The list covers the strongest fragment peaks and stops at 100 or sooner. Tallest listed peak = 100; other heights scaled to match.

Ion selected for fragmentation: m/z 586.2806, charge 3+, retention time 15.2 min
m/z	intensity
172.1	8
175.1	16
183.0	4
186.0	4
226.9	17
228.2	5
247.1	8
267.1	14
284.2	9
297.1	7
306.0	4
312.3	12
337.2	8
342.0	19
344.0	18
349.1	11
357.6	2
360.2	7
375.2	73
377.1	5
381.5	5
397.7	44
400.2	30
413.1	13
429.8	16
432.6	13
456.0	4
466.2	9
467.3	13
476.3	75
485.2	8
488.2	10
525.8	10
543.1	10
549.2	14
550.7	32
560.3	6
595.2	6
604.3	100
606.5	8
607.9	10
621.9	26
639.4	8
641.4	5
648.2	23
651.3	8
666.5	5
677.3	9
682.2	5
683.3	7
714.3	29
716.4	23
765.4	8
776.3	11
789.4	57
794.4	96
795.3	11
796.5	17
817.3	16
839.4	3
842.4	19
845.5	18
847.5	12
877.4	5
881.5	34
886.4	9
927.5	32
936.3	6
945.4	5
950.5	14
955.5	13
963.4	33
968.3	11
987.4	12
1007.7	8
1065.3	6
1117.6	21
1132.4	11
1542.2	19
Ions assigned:
* 175.1 = y1 +R
* 375.2 = y3 +EA
* 476.3 = y4 +T
* 604.3 = y5 +Q
* 789.4 = y7 +GQ
* 963.4 = y9 +SS
* 467.3 = b4
* 595.2 = b5 +Q
* 666.5 = b6 +A
* 794.4 = b7 +Q
* 397.7 = b7²⁺
* 881.5 = b8 +S
* 641.4 = b12²⁺
* 228.2 = y2-H2O
* 714.3 = y6-H2O
* 429.8 = y8-H2O²⁺
* 945.4 = y9-H2O
* 795.3 = b7 isotope
Potential peptides: {"VEHTQAQSSGQQTEAR": "99%"}
Modifications: none | Monoisotopic mass: 1755.8136 Da | Share of listed intensity explained: 46% | Order not shown by the fragments: V1-T4, G10-Q11, E14-A15

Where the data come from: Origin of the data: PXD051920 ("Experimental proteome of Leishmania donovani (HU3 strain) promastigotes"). Derived from Leishmania donovani. The sample: strain: HU3; material: promastigote cells; time: mid-logarithmic growth phase; medium: RPMI with 10% fetal bovine serum and hemin. The proteins underwent trypsin digestion. Acquired on LTQ Orbitrap Velos. Fragment m/z values are accurate only to about 0.5.